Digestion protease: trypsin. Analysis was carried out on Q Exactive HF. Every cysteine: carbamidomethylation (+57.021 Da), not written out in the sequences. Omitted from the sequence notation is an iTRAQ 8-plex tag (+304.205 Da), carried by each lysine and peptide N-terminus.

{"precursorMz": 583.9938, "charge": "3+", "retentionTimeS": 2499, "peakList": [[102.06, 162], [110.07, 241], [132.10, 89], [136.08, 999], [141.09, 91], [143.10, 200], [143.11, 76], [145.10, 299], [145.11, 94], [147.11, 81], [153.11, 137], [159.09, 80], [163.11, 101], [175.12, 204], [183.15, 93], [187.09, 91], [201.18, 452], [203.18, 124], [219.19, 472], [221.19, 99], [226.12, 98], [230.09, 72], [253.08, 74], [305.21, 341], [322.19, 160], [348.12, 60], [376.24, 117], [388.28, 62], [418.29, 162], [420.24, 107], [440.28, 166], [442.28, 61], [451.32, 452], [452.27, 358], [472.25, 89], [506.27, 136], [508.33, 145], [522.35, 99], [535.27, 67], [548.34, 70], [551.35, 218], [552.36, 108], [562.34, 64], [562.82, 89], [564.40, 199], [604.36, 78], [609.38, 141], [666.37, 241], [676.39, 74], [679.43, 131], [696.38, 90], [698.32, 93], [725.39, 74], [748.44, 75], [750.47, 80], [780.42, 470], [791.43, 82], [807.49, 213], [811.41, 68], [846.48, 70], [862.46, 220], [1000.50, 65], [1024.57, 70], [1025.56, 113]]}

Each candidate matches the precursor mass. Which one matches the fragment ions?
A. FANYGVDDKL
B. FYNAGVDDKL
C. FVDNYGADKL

The answer is FVDNYGADKL, option C. Ion types: b and y; matched: 4 for A, 4 for B and 10 for C.

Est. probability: 0.99
Ions assigned: y1+ at 132.10 | immonium Y at 136.08 | tag ion at 305.21 | b1+ at 452.27 | b2+ at 551.35 | y2+ at 564.40 | b3+ at 666.37 | internal GADK at 676.39 | y3+ at 679.43 | y4+ at 750.47 | b4+ at 780.42 | y5+ at 807.49 | b6+ at 1000.50